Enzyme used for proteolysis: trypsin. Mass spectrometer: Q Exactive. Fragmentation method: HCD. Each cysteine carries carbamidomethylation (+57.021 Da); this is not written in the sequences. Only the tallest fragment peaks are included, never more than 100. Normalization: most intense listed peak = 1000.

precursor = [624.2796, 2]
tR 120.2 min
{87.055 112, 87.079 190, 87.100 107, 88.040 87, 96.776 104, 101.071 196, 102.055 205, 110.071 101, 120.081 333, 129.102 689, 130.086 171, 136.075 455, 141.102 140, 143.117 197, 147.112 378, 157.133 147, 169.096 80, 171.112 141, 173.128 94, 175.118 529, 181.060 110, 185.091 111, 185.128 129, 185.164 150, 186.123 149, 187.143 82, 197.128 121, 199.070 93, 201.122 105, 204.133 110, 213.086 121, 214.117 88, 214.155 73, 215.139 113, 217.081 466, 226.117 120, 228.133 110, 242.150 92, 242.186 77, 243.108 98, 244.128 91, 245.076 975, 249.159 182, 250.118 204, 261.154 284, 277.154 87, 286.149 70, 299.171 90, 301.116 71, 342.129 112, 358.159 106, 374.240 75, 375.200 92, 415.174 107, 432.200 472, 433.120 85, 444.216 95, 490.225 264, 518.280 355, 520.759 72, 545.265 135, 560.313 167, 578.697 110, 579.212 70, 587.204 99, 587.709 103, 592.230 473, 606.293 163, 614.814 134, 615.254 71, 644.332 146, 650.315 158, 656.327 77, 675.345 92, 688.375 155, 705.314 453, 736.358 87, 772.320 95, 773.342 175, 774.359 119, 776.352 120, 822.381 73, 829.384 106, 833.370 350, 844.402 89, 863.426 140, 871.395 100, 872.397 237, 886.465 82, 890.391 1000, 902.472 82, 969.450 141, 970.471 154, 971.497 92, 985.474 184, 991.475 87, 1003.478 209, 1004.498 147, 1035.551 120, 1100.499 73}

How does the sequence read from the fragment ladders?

The neutral mass of the precursor (m/z 624.2796, 2+) is 1246.545 Da.

Series: y; read from: C-terminus; start: water plus a proton (19.018):
y1 175.118: +156.100 = R
y3 432.200: +257.082 = a gap (could be C(+57.02) + P, or E + Q, in either order)
y4 592.230: +160.030 = C(+57.02)
y5 705.314: +113.084 = L/I
y6 776.352: +71.038 = A
y7 833.370: +57.018 = G
y8 890.391: +57.021 = G
y9 1003.478: +113.087 = L/I
Intact peptide (MH+) less the final y ion: 244.07 = a gap (could be D + E, or M(+15.99) + P, in either order)

b ladder, starting at 1.007 for a proton, read from the N-terminus:
b2 245.076: +244.069 = a gap (could be D + E, or M(+15.99) + P, in either order)
b3 358.159: +113.083 = L/I
b ion 656.327: +298.168 = an unread stretch

Together the steps give [gap 244.069]LGGALC[gap 257.082]R, with each open stretch written as its mass. L stands for leucine or isoleucine, which have the same mass.

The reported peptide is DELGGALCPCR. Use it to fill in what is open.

244.069 = DE (calculated 244.070)
257.082 = PC(cam) (calculated 257.083)
Peptide mass: 1246.543 Da (calculated).

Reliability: confident, 99%
Annotated peaks: {"a1": 88.040, "E immonium": 102.055, "y1": 175.118, "a2": 217.081, "int LGG": 228.133, "int GAL": 242.150, "b2": 245.076, "int LGGA": 299.171, "b3": 358.159, "y3-NH3": 415.174, "y3": 432.200, "y4": 592.230, "b7": 656.327, "y5": 705.314, "y6": 776.352, "y7": 833.370, "y8": 890.391, "y9": 1003.478}